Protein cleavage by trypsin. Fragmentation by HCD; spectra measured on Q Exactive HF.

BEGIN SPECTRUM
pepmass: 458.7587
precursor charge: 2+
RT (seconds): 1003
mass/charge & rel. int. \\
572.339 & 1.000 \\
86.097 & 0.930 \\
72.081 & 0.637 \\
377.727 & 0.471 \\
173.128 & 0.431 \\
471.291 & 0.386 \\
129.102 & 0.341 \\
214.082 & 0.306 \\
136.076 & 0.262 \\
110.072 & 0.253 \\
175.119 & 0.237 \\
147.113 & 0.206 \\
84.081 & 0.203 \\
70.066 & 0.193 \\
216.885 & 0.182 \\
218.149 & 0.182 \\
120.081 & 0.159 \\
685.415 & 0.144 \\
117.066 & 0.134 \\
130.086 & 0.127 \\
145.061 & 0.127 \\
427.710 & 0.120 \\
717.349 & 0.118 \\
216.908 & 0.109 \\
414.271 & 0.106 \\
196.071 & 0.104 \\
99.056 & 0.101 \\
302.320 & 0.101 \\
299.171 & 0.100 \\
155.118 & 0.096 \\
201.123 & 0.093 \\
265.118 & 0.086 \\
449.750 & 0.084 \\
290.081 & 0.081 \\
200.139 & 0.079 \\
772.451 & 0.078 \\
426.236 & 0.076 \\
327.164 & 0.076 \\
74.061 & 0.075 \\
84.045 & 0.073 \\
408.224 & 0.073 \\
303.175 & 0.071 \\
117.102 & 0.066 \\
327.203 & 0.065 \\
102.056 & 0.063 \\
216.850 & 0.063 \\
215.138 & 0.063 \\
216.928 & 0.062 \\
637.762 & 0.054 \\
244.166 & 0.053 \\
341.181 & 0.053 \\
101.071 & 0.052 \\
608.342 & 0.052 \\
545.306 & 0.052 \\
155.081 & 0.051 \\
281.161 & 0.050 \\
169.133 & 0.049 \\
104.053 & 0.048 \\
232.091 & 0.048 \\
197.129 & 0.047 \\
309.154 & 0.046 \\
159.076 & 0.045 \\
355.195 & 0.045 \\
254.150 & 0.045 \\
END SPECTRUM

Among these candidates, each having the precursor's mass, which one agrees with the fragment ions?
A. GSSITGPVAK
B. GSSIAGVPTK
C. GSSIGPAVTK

A, peptide GSSITGPVAK.

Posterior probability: 0.99
Interpreted peaks:
y1: 147.113
y2: 218.149
y4: 414.271
y5: 471.291
y6: 572.339
y8: 772.451
b2: 145.061
b3: 232.091
y1-H2O: 129.102
y1-NH3: 130.086
y2-H2O: 200.139
y2-NH3: 201.123
y8-H2O^2+: 377.727
b3-H2O: 214.082
b4-H2O: 327.164
a2: 117.066
prec-H2O^2+: 449.750
GP internal: 155.081
TG internal: 159.076
PV-CO internal: 169.133
PV internal: 197.129
IT internal: 215.138
GPV internal: 254.150
TGPV internal: 355.195
immonium P: 70.066
immonium V: 72.081
immonium T: 74.061
immonium K-NH3: 84.081
immonium L/I: 86.097